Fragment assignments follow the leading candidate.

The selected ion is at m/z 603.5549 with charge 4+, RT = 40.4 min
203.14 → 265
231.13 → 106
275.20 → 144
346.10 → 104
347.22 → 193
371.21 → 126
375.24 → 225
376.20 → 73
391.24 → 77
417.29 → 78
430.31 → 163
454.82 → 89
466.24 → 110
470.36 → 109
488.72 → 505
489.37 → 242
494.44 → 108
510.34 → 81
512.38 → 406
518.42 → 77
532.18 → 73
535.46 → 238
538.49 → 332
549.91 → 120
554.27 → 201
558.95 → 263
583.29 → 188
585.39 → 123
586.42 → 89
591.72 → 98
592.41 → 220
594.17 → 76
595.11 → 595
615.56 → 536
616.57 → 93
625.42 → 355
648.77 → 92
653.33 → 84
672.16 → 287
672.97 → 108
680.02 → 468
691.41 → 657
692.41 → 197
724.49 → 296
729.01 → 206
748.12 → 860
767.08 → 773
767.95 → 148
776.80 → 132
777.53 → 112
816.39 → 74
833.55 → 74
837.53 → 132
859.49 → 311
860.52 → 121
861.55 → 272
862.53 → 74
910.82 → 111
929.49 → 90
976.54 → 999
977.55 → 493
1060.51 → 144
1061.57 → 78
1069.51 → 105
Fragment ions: y2 275.20 | a4 347.22 | b4 375.24 | b4 13C 376.20 | y8++ 430.31 | y9++ 494.44 | a5 510.34 | b9++ 535.46 | y10++ 558.95 | b10++ 591.72 | y5 592.41 | y11++ 615.56 | y16+++ 625.42 | y12++ 672.16 | y17+++ 680.02 | y6 691.41 | y6 13C 692.41 | y18+++ 729.01 | y19+++ 748.12 | y20+++ 767.08 | b13++ 776.80 | b14-H2O++ 816.39 | y8 859.49 | y8 13C 860.52 | b16++ 910.82 | b9 1069.51
Top candidate: LGGFYKENC[Carbamidomethyl]LLEQPAVSDDKK
Certainty: 0.99
Modified residues: carbamidomethylation on C9; Chemical formula: C106H167N27O35S; Cleavages seen: 13 of 20; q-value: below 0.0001; Species: Cutibacterium granulosum; Measured neutral mass: 2410.190 Da

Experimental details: The sample originates from Cutibacterium granulosum DSM 20700. Peptides were generated by digestion with trypsin. Note that the data were acquired on Orbitrap Fusion Lumos with CID fragmentation. Fragments were measured at unit resolution, so match them within 0.5 m/z.